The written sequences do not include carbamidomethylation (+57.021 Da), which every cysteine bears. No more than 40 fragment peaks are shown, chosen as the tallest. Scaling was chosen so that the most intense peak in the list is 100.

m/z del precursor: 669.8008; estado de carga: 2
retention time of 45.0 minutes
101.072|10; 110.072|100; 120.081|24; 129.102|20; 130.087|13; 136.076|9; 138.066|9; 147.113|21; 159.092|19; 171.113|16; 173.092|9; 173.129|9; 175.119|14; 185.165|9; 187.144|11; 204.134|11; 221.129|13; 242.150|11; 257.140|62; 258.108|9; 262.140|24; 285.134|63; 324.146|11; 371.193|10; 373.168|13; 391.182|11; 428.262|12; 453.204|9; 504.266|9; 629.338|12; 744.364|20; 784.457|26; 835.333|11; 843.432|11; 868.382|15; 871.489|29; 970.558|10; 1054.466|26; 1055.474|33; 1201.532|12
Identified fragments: 110.072 imm. H | 285.134 b2 | 257.140 a2 | 1055.474 y8 isotope | 1054.466 y8 | 120.081 imm. F | 262.140 y2 | 147.113 y1 | 129.102 y1-H2O | 159.092 imm. W | 868.382 y7 | 373.168 y3-H2O | 130.087 y1-NH3 | 1201.532 y9 | 835.333 b6 | 391.182 y3 | 504.266 y4 | 453.204 b3-H2O
Best candidate: HFWGCFIEDK (confidence 0.99)
Mods: only the fixed ones
Formula: C63H83N15O16S
Theoretical neutral mass: 1337.5863 Da
Mass error: +0.6 ppm
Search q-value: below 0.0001
From protein: Amidohydrolase-related domain-containing protein (FRAAL3131, Q0RL30)
Protein positions: 302-311
Observed mass: 1337.587 Da
Stretches of unproven order: G4-F6

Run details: Species sampled: Frankia alni ACN14a. Experimental condition: strain: ACN14a. Cleavage enzyme: trypsin. Instrument: Q Exactive.